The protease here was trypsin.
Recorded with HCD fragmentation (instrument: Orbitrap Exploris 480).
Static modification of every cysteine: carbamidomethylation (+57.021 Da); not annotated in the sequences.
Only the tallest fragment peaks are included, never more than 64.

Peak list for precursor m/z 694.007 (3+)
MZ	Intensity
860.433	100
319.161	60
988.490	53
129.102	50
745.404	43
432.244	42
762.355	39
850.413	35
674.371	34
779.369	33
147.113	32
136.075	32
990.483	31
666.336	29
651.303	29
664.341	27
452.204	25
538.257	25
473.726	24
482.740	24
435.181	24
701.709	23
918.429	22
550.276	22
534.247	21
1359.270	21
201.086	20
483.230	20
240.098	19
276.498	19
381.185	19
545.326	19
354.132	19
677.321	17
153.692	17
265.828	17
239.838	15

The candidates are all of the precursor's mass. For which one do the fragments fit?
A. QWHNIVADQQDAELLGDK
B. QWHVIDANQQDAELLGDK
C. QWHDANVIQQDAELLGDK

QWHVIDANQQDAELLGDK, listed as B.

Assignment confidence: 99%
Identified fragments: 129.102 is y1-H2O | 147.113 is y1 | 201.086 is internal AE | 319.161 is y3 | 381.185 is b6-H2O 2+ | 432.244 is y4 | 435.181 is b3-NH3 | 452.204 is b3 | 473.726 is b8-H2O 2+ | 482.740 is b8 2+ | 534.247 is b4-NH3 | 538.257 is b9-NH3 2+ | 545.326 is y5 | 674.371 is y6 | 745.404 is y7 | 762.355 is b6-NH3 | 779.369 is b6 | 850.413 is b7 | 860.433 is y8 | 988.490 is y9